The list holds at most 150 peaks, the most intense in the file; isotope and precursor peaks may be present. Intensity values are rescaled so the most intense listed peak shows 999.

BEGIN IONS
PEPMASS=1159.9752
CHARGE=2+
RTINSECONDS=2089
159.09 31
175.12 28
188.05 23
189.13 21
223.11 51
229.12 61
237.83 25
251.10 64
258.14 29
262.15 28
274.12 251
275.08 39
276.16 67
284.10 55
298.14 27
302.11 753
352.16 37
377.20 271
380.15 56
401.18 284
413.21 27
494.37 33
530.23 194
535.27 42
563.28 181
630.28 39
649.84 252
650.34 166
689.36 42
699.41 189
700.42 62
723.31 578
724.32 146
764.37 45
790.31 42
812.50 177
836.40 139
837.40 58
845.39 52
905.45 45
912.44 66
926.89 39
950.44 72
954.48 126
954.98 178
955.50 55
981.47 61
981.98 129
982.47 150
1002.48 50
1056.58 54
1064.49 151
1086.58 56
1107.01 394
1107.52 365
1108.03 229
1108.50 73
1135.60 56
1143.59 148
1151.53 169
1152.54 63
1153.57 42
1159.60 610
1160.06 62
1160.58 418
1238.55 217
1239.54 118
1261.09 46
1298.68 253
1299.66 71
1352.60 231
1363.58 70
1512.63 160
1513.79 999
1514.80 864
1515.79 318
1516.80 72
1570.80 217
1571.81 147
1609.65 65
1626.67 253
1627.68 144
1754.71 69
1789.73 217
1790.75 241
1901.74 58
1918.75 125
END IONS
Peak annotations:
276.16 → y2
377.20 → y3
563.28 → y4
723.31 → y5
836.40 → y6
950.44 → y7
1064.49 → y8
1151.53 → y9
1238.55 → y10
1352.60 → y11
1512.63 → y12
1626.67 → y13
1789.73 → y14
1918.75 → y15
302.11 → b2
401.18 → b3
530.23 → b4
258.14 → y2-H2O
1609.65 → y13-NH3
1901.74 → y15-NH3
284.10 → b2-H2O
790.31 → b6-NH3
274.12 → a2
229.12 → internal-VE
275.08 → internal-NC(+57.02)
159.09 → W immonium
724.32 → y5 M+1
837.40 → y6 M+1
1627.68 → y13 M+1
Candidate peptides: {"DWVEYNC(+57.02)NSSNNIC(+57.02)WTEK": "very strong, 99%"}
Formula: C98H139N27O35S2 | Error: -0.4 ppm | Share of listed intensity explained: 37% | From protein: Transmembrane protein 168 (TMEM168, Q9H0V1) | Species: Homo sapiens | Measured neutral mass: 2317.936 Da | Residues whose order the peaks leave open: D1-W2, E17-K18

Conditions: Source organism: Homo sapiens. Recorded for this sample: run type: fraction series; strain: MHCC97H; material: cells; health: hepatocellular carcinoma; method: Q Exactive, data-dependent LC-MS/MS; fraction: fraction 2. The fragments were produced by HCD.